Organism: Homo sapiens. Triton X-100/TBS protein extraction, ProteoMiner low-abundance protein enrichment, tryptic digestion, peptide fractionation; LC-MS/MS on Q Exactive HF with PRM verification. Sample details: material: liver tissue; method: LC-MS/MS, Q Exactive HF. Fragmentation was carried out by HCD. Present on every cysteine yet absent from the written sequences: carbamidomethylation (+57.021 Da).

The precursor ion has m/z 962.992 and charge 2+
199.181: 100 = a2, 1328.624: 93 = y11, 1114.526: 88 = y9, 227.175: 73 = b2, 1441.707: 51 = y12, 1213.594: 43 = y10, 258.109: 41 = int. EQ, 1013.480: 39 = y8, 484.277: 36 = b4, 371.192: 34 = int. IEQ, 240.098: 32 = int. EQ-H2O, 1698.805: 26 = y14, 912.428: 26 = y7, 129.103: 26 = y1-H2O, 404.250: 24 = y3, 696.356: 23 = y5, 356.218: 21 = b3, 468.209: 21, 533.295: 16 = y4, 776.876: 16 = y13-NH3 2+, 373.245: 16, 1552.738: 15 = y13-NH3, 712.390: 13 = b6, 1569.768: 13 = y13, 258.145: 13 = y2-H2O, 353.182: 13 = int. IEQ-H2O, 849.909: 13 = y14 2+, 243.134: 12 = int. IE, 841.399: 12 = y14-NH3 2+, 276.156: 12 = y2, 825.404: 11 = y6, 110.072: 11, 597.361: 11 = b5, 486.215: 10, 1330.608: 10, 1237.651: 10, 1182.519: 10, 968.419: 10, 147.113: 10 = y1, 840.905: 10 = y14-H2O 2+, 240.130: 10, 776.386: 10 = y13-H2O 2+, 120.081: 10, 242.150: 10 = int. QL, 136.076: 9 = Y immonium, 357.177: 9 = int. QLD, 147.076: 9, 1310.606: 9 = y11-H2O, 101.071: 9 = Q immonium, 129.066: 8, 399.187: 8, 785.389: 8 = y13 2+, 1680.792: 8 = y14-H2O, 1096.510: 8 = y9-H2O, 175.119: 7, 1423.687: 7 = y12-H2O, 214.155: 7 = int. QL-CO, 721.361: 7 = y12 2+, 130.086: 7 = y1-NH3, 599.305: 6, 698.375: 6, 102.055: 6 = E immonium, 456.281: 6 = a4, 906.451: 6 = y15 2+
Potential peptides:
1) IIEQLDVTTSEYEKEK | 99%
Formula: C84H137N19O32
Matched intensity: 87%
Protein: 60 kDa heat shock protein, mitochondrial (HSPD1, P10809)
Taxon: Homo sapiens
Neutral mass: 1923.969 Da
Order not fixed by the main ion series: none